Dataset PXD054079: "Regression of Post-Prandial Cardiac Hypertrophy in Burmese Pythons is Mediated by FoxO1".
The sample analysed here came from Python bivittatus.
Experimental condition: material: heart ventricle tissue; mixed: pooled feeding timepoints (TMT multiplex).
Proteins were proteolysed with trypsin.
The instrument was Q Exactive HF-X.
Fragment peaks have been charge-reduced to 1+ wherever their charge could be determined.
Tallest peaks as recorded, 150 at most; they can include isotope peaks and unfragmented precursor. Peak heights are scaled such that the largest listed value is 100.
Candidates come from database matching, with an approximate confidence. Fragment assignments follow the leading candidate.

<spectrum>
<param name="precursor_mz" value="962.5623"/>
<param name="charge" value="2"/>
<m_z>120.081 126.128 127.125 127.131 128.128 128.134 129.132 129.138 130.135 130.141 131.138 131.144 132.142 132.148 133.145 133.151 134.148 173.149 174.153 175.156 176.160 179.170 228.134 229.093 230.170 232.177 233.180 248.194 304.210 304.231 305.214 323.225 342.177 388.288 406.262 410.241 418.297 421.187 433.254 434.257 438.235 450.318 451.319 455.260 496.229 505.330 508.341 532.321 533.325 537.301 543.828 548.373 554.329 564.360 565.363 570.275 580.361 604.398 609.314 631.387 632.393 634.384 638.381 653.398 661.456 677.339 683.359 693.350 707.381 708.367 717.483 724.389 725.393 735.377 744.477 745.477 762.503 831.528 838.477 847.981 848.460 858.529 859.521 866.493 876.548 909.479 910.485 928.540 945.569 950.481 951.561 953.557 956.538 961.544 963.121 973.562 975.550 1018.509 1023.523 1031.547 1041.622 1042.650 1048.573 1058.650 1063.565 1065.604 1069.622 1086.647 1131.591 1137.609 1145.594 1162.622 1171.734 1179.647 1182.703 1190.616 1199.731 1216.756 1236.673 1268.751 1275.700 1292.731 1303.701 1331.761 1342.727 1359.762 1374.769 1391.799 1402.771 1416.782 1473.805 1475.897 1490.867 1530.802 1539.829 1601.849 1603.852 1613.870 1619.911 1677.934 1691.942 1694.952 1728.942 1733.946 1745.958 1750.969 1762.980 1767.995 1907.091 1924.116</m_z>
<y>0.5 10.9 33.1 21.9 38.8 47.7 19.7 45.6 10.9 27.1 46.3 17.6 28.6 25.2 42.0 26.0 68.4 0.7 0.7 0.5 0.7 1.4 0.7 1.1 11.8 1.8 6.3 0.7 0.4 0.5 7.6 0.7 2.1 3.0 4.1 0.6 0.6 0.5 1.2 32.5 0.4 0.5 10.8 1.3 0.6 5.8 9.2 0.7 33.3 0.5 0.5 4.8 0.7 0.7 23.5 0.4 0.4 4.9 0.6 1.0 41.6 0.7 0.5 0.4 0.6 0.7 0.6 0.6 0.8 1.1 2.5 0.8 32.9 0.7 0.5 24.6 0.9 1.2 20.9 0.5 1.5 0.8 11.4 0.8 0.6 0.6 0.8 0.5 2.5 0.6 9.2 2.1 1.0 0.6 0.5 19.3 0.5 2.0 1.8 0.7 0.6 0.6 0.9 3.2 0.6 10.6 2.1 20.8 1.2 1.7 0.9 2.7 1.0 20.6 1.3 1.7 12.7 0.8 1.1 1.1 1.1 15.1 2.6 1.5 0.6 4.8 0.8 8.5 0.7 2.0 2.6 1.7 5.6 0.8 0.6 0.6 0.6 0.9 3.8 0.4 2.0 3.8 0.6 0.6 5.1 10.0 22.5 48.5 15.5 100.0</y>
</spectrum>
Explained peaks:
126.128: reporter ion
127.125: reporter ion
127.131: reporter ion
128.128: reporter ion
128.134: reporter ion
129.132: reporter ion
129.138: reporter ion
130.135: reporter ion
130.141: reporter ion
131.138: reporter ion
131.144: reporter ion
132.142: reporter ion
132.148: reporter ion
133.145: reporter ion
133.151: reporter ion
134.148: reporter ion
228.134: int. IN
229.093: int. NN
305.214: tag ion
342.177: int. INN
406.262: a1
434.257: b1
451.319: y1
455.260: int. INNL
505.330: a2
508.341: y2
533.325: b2
565.363: y3
604.398: a3
632.393: b3
707.381: y4-H2O
708.367: y4-NH3
717.483: a4
725.393: y4
745.477: b4
831.528: a5
838.477: y5
859.521: b5
945.569: a6
951.561: y6
953.557: precursor-H2O^2
956.538: b6-NH3
973.562: b6
1048.573: y7-NH3
1058.650: a7
1065.604: y7
1069.622: b7-NH3
1086.647: b7
1162.622: y8-NH3
1171.734: a8
1179.647: y8
1182.703: b8-NH3
1199.731: b8
1275.700: y9-NH3
1292.731: y9
1331.761: a9
1342.727: b9-NH3
1359.762: b9
1374.769: y10-NH3
1391.799: y10
1416.782: b10
1473.805: b11
1490.867: y11
1924.116: precursor
Suggested sequence: [TMTpro]-EVVINNLLC[Carbamidomethyl]GGK[TMTpro] (prob. 99%)
PTMs: a TMTpro tag on the N-terminus, carbamidomethylation on C9 and a TMTpro tag on K12 | Formula: C72[13C]14H148N18[15N]4O24S | Monoisotopic mass: 1923.1109 Da | Precursor mass error: -0.4 ppm | Backbone bonds with an ion: 11 of 11 | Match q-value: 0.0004